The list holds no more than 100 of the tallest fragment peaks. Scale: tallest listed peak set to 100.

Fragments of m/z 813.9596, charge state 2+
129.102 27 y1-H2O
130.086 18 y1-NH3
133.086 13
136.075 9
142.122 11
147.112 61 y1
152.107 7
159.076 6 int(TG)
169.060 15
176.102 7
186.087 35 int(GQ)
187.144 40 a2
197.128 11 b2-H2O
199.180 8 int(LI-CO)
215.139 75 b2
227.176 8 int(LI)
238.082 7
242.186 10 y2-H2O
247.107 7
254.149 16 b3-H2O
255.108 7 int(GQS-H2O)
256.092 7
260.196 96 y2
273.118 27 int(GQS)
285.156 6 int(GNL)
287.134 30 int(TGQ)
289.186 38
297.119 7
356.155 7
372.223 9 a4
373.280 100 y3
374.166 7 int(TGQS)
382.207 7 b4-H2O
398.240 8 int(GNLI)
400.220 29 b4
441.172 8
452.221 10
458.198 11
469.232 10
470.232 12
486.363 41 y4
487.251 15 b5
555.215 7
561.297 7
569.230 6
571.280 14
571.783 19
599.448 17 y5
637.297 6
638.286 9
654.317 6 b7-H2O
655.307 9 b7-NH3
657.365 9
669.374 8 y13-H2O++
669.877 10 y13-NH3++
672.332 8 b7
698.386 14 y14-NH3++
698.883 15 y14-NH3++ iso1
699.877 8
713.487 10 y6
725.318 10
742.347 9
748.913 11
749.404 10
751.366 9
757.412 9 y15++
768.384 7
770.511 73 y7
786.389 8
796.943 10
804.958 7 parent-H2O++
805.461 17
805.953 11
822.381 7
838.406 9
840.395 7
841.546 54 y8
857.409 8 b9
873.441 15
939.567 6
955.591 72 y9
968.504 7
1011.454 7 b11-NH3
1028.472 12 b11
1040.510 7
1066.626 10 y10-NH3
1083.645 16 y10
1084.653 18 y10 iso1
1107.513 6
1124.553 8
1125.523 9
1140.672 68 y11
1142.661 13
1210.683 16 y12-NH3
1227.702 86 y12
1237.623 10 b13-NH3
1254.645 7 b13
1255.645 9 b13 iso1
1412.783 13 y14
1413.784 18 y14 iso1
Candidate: LTGQSGQNAGNLIILK
ID confidence: confident, 99%
Modifications: none; Matched intensity: 74%; Bonds covered: 14 of 15; Protein match: Protocadherin alpha-C2 (PCDHAC2, Q9Y5I4); Precursor neutral mass: 1625.905 Da; Order not fixed by the main ion series: G3-Q4

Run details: The biological source of the sample is Homo sapiens. The peptide ions were fragmented by HCD.